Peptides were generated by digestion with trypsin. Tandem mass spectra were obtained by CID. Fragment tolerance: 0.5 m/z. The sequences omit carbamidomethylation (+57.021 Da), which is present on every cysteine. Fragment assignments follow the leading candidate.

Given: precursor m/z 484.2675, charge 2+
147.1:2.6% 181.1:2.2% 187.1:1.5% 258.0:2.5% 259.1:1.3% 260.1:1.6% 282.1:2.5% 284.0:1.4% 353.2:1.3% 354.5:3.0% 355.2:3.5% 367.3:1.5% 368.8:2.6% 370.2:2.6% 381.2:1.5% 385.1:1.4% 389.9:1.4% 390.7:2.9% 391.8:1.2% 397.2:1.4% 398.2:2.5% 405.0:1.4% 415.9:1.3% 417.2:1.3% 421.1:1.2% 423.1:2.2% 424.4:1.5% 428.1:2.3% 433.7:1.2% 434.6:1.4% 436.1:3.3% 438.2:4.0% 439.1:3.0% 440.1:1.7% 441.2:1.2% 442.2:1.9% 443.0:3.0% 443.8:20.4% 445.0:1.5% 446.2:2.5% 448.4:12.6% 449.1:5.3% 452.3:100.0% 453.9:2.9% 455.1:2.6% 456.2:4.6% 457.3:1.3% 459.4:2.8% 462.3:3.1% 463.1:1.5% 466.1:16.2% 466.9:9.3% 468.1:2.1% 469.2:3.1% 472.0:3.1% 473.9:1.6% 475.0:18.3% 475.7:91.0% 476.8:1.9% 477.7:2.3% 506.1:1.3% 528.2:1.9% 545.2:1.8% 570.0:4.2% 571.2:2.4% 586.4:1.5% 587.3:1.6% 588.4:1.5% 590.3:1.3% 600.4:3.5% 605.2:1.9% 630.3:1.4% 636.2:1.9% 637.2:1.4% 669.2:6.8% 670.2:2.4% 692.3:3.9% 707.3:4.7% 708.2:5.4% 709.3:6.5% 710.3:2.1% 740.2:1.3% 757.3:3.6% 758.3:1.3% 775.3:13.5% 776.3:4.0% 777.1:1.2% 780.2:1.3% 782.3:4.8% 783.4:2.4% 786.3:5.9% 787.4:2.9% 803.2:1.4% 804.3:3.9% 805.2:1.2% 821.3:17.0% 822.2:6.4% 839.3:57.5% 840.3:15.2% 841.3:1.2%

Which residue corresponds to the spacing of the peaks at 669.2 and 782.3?
The interval measures 113.1 and matches leucine or isoleucine (L/I), residue mass 113.1.

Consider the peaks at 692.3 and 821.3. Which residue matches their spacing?
Peak-to-peak difference 129.0; matches glutamate (E), residue mass 129.0.

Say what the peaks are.
- y1 +K, 147.1
- y3 +FE, 423.1
- y5 +VM[+15.9949], 669.2
- y6 +I, 782.3
- y7 +G, 839.3
- b4, 398.2
- b6 +M[+15.9949]F, 692.3
- b7 +E, 821.3
- b3-NH3, 282.1
- b7-NH3, 804.3
- a4, 370.2
- precursor-H2O^2, 475.0
- y5 M+1, 670.2
- y6 M+1, 783.4
- b7-NH3 M+1, 805.2
- y7 M+1, 840.3

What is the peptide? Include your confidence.
KGIVM[+15.9949]FEK
Match probability: 99%

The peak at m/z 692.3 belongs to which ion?
The ion b6 accounts for m/z 692.3: the first 6 residues (KGIVMF), charge 1+.

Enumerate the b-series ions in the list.
b4, b6 and b7.

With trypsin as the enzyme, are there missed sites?
n = 1; after K1.

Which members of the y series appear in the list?
y1, y3, y5, y6 and y7.